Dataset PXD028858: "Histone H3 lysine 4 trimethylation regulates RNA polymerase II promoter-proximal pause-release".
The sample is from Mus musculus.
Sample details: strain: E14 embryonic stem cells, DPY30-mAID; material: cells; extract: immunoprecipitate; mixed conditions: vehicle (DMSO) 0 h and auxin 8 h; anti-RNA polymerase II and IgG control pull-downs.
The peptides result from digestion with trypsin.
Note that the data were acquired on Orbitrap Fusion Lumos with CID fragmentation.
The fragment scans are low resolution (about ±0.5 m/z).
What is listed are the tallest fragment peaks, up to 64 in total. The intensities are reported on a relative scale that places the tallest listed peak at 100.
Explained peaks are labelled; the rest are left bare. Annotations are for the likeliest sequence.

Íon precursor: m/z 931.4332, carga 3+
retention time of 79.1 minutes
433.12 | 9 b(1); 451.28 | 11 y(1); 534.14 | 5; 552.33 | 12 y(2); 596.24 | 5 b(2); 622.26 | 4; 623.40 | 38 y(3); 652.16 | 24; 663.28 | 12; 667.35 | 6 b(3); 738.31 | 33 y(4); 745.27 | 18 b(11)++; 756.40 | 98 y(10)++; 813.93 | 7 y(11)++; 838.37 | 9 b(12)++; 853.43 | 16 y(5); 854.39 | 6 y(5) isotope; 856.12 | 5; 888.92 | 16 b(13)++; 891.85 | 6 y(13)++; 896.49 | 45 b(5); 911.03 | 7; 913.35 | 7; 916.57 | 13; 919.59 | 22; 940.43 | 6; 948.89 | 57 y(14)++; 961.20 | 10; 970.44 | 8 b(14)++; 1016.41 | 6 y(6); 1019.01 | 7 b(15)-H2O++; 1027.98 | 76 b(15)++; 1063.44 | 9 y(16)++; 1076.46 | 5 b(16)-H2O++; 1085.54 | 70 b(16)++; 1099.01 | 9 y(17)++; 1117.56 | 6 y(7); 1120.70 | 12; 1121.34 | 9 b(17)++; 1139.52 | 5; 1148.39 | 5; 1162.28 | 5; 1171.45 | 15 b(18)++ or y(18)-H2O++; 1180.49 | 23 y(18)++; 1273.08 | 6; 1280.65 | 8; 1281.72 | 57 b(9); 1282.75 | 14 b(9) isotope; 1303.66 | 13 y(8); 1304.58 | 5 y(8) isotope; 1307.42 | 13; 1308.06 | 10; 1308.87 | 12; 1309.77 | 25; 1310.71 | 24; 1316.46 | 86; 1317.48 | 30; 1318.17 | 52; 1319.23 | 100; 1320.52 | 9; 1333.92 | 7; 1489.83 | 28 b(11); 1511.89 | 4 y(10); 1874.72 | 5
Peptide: (+304.21)-QYANDNGVDGEWTYDDATK(+304.21) and a sodium ion in place of a proton (+21.982 Da), position not fixed by the fragments (confidence 90%)
From protein: Immunoglobulin G-binding protein G (spg, P06654)
Location: 258-276
Taxon: Streptococcus sp.